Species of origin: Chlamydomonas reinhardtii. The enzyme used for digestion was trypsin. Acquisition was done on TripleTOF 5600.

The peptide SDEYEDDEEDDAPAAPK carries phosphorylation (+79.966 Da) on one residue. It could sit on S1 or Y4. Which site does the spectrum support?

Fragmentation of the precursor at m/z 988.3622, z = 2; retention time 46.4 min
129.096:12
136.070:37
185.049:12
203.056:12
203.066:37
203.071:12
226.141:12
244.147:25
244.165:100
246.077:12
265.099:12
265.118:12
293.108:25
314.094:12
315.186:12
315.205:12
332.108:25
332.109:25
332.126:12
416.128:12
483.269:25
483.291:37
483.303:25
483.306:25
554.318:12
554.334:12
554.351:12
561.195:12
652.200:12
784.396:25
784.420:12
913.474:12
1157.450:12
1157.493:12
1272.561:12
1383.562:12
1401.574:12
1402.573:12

Site: Y4. Peptide: SDEY[Phospho]EDDEEDDAPAAPK. The evidence from b2 at 203.066 and b3 at 332.109 fits Y4 and not S1.

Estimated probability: 98%
Peak annotations: {"y2": 244.165, "y3": 315.205, "y5": 483.291, "y6": 554.334, "y8": 784.396, "y11": 1157.493, "y13": 1401.574, "b2": 203.066, "b3": 332.109, "y13-H2O": 1383.562, "b3-H2O": 314.094, "y13 iso1": 1402.573}